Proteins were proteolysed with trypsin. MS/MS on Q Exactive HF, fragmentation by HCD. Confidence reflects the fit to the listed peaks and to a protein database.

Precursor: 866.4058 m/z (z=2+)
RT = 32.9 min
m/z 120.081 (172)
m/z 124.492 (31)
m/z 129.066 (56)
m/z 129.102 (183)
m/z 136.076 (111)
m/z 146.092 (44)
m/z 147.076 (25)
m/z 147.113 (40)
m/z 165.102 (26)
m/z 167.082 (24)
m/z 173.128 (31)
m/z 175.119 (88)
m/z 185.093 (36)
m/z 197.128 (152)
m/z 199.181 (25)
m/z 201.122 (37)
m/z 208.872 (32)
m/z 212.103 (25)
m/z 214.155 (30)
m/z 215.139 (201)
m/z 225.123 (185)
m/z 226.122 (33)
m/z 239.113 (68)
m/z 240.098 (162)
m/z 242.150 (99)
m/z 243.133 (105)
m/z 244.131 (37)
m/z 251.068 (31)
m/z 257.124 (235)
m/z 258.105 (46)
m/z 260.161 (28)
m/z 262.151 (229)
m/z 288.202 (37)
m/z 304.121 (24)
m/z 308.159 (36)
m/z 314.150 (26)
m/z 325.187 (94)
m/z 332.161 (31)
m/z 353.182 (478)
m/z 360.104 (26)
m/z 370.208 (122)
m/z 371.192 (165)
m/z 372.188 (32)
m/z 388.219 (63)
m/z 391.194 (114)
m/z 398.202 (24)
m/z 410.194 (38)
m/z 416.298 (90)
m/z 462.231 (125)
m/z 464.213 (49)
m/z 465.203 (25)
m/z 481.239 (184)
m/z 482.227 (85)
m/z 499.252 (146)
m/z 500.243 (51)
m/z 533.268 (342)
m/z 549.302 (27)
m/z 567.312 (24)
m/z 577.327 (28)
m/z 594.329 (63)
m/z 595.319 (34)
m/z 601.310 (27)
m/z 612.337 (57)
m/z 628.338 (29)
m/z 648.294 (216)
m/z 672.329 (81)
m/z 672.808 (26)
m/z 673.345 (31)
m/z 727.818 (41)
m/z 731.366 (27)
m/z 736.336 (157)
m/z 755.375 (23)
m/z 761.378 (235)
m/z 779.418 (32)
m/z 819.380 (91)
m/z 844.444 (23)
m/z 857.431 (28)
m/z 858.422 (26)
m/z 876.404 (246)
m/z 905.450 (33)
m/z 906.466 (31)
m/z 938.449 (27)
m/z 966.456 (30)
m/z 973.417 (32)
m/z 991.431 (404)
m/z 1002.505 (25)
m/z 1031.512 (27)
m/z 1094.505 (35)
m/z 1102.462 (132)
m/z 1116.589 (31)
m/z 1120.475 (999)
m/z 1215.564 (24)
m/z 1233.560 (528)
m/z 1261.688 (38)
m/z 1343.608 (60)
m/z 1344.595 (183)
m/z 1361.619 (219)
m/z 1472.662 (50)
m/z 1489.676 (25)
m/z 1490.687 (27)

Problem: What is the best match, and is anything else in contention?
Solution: ELQQIEDDLDAAESR (almost certain, 99%)

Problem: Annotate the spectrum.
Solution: 175.119 y1; 262.151 y2; 391.194 y3; 462.231 y4; 533.268 y5; 648.294 y6; 761.378 y7; 876.404 y8; 991.431 y9; 1120.475 y10; 1233.560 y11; 1361.619 y12; 1489.676 y13; 243.133 b2; 371.192 b3; 499.252 b4; 612.337 b5; 372.188 y7-H2O(2+); 973.417 y9-H2O; 1102.462 y10-H2O; 1343.608 y12-H2O; 1344.595 y12-NH3; 1472.662 y13-NH3; 736.336 y13-H2O(2+); 225.123 b2-H2O; 353.182 b3-H2O; 481.239 b4-H2O; 482.227 b4-NH3; 594.329 b5-H2O; 215.139 a2; 214.155 int(LQ-CO); 242.150 int(LQ); 257.124 int(QQ); 360.104 int(EDD); 370.208 int(LQQ); 1490.687 y13 13C